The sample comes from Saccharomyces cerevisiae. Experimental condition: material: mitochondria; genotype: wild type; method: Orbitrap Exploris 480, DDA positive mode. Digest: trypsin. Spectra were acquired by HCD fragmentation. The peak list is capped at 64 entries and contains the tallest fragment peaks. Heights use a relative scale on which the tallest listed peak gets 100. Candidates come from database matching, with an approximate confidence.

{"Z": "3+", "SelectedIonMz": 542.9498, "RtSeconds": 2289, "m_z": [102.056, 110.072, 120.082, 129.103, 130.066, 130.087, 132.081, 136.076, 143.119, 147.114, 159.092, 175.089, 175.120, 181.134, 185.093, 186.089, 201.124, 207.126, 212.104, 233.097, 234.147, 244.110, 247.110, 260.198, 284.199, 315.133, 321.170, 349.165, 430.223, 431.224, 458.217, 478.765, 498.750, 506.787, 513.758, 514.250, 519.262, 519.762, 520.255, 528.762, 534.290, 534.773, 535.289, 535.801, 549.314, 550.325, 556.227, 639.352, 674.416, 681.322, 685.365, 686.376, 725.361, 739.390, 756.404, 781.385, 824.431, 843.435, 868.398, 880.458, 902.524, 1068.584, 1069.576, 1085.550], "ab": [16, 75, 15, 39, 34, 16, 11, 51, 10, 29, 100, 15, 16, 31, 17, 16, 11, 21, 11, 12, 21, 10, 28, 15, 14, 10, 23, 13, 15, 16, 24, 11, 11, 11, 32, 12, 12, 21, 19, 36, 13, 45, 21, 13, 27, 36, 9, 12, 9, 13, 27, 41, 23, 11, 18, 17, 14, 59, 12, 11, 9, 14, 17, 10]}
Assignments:
147.11  y1+ +K
234.15  y2+ +S
685.37  y7+
756.40  y8+ +A
843.44  y9+ +S
478.77  y10++ +L
1085.55  y11+ +E
129.10  y1-H2O+
130.09  y1-NH3+
534.77  y11-NH3++
143.12  a2+
186.09  AGG internal
315.13  ANE internal
102.06  Imm-E
110.07  Imm-H
159.09  Imm-W
Leading candidate: LGWANELSAGGHTVSK
Confidence in the match: 90%
PTMs: none | Calculated monoisotopic mass: 1625.8162 Da | Error: +7.0 ppm | Explained intensity: 36% | Cleavages seen: 7 of 15 | Source protein: A-factor-processing enzyme (STE23, Q06010) | Position in protein: 363-378 | Taxon: Saccharomyces cerevisiae | Neutral mass: 1625.828 Da